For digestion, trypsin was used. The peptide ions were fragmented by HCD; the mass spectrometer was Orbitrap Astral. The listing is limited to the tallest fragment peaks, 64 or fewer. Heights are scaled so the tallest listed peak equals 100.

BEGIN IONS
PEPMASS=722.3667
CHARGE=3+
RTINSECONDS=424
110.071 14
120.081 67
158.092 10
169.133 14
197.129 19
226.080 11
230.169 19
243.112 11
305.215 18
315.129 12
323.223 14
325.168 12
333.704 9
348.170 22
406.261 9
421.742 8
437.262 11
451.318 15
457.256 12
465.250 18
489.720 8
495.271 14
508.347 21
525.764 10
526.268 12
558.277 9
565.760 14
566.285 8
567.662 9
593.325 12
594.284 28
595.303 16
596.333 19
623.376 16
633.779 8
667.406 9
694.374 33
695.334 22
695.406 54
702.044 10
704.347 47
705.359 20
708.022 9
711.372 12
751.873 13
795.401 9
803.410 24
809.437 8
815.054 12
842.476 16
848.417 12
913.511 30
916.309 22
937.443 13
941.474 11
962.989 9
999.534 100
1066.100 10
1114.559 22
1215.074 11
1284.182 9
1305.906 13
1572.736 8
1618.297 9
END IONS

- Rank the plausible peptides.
  [+304.2071]-YAGVFAENAEDADGK[+304.2071]
Confidence in the match: almost certain
Other candidates: none

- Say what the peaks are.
  immonium F 120.08
intact tag 305.22
int AEN 315.13
y1 451.32
y2 508.35
b3 596.33
y3 623.38
b4 695.41
y5 809.44
b5 842.48
b6 913.51